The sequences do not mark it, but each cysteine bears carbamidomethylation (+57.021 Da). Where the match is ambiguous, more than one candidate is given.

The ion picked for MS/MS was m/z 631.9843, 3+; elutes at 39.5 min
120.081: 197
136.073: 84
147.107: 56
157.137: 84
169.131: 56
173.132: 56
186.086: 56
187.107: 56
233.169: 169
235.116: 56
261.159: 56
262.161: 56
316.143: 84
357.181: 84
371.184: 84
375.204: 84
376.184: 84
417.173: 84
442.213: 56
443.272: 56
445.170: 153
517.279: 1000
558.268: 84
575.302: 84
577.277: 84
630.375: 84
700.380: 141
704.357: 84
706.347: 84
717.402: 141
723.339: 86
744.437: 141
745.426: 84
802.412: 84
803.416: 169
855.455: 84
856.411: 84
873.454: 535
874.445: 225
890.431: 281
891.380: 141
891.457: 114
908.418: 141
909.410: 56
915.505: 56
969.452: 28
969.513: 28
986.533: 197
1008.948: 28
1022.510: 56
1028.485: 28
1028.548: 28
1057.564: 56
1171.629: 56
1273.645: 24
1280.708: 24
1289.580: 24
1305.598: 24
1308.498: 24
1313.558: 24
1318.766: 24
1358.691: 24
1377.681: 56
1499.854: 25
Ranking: {"EADFLFNAIENIPCIK": "90%"}
Mods: only the fixed ones
Monoisotopic mass: 1892.9342 Da
Mass error: -1.7 ppm
Explained intensity: 51%
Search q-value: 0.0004
Measured neutral mass: 1892.931 Da
Residues whose order the peaks leave open: E1-F6, E10-N11, P13-K16
Interpreted peaks: 517.279 (y4); 873.454 (y7); 874.445 (y15-NH3++); 120.081 (imm(F)); 986.533 (y8); 445.170 (b4-H2O); 891.380 (b8-NH3); 908.418 (b8); 723.339 (b6); 357.181 (int IEN); 375.204 (int LFN); 630.375 (y5); 855.455 (y7-H2O); 856.411 (y7-NH3); 261.159 (int FL); 1057.564 (y9); 1171.629 (y10); 1377.681 (b12); 969.513 (y8-NH3)

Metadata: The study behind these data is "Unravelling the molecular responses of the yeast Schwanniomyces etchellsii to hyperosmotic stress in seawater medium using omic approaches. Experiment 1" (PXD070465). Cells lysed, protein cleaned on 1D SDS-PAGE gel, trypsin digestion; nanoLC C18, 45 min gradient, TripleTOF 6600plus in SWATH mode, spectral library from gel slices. Digestion enzyme: trypsin. The instrument in this experiment was TripleTOF 6600+.